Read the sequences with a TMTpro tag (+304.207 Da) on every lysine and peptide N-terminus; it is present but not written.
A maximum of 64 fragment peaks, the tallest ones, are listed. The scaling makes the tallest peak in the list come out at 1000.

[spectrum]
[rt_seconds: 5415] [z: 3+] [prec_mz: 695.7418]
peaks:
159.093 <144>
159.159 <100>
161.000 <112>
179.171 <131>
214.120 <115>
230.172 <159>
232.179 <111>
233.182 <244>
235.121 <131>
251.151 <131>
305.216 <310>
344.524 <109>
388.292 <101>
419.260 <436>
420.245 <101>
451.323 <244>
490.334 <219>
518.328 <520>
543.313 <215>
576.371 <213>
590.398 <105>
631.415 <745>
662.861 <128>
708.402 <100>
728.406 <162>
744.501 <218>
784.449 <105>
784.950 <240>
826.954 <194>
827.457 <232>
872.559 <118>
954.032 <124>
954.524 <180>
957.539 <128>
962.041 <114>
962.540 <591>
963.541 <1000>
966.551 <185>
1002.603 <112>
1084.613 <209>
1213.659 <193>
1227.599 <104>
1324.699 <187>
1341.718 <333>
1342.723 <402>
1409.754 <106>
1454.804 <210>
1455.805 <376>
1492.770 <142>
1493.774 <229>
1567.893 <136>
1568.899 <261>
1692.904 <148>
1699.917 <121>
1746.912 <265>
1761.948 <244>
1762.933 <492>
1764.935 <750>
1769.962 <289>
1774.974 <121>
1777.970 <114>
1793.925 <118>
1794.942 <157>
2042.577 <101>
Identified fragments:
y1: 451.323
y6: 1084.613
y7: 1213.659
y8: 1341.718
y9: 1454.804
y10: 1567.893
y10++: 784.449
b1: 419.260
b2: 518.328
b3: 631.415
b4: 744.501
b5: 872.559
y2-NH3: 590.398
y8-NH3: 1324.699
a2: 490.334
intact tag: 305.216
y8 isotope: 1342.723
Leading candidate: NVLIQESENFRK (0.99)
Mods: only the fixed ones
Molecular formula: C80[13C]14H155N21[15N]4O27
Theoretical neutral mass: 2084.1875 Da
Share of listed intensity explained: 32%
Cleavages seen: 7 of 11
Source protein: Liprin-alpha-2 (Ppfia2, Q8BSS9)
Precursor neutral mass: 2084.204 Da

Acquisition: Origin (species): Mus musculus. The study examines how protein solubility changes in the mouse hippocampus during aging, profiling soluble and insoluble protein fractions. Samples from different ages and fractions were labelled with 18-plex TMT, pooled, and fractionated by basic pH reverse phase chromatography, so each run holds all conditions. Recorded for this sample: run type: fraction series; material: hippocampus; fraction: 1. Protease: trypsin. Data were collected with HCD fragmentation on Orbitrap Exploris 480.